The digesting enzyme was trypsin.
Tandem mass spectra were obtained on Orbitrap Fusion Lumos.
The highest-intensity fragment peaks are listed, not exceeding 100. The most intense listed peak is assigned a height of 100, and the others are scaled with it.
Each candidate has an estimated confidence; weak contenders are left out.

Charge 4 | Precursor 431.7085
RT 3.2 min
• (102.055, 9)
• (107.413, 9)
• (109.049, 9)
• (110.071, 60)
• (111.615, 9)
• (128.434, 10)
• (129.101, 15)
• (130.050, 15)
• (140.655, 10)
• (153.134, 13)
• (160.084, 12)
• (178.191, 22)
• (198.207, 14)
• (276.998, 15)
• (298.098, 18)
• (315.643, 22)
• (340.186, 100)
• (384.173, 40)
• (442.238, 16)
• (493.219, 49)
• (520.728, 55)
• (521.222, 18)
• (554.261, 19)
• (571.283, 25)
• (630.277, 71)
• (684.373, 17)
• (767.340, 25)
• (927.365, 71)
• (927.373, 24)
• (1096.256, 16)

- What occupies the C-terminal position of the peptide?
  That is arginine (R).

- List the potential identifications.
  1. KGAQGEILC(+57.02)HHC(+57.02)TGR	secure, 99%

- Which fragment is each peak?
  m/z 630.277: y5+
m/z 927.365: y7+
m/z 110.071: immonium H
m/z 520.728: y8++
m/z 493.219: y4+
m/z 384.173: y6++
m/z 767.340: y6+
m/z 571.283: b6+
m/z 315.643: y5++
m/z 554.261: b6-NH3+
m/z 298.098: int C(+57.02)H
m/z 684.373: b7+
m/z 442.238: b5+
m/z 102.055: immonium E

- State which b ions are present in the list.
  b5, b6 and b7.

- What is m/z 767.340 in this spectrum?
  m/z 767.340 is y6+: the last 6 residues (HHCTGR), charge 1+.